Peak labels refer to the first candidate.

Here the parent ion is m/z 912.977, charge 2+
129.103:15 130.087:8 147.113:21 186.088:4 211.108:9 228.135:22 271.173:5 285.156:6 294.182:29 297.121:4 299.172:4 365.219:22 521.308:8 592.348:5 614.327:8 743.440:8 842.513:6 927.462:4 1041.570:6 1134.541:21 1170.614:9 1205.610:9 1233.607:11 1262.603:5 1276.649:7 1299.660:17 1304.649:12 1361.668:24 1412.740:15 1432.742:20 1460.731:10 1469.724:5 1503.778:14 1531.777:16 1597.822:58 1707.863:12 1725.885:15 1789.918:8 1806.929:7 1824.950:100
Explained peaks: -
Plausible peptides: no peptide assigned
Observed mass: 1823.939 Da

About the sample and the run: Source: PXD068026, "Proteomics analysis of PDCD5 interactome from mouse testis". This one is from Mus musculus. The peptides result from digestion with trypsin. Data acquired on Q Exactive Plus. The peak lists were processed by MaxQuant, which moves fragments of known charge to their 1+ m/z.